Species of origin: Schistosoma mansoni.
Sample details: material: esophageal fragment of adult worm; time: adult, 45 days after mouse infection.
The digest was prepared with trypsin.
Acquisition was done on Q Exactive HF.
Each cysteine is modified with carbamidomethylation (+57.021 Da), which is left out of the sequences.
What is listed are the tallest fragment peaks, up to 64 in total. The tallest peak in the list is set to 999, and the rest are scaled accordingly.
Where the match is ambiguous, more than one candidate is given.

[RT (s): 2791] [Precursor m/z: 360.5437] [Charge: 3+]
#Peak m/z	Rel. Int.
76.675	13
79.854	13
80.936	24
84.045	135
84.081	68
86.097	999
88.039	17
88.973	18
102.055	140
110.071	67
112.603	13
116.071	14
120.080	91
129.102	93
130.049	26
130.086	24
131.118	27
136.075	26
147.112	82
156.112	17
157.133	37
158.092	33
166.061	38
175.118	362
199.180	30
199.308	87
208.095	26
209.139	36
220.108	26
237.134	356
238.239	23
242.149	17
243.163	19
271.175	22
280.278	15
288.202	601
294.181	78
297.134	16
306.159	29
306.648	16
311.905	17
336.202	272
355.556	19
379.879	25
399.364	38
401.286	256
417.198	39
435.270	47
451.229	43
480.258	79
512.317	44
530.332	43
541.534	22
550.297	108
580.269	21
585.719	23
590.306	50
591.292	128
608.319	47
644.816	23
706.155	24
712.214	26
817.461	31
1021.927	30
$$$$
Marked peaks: imm. E-H2O (84.045) | imm. L/I (86.097) | imm. D (88.039) | imm. E (102.055) | imm. H (110.071) | y1-NH3 (158.092) | y1 (175.118) | a2 (209.139) | b2 (237.134) | y2-NH3 (271.175) | y2 (288.202) | b3 (336.202) | y3 (401.286) | b4 (435.270) | int. HVVD (451.229) | y4-H2O (512.317) | y4 (530.332) | b5 (550.297)
Top candidate: VHVVDELLR (prob. 99%)
Modifications: none | Backbone bonds with an ion: 7 of 8 | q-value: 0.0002 | Measured neutral mass: 1078.609 Da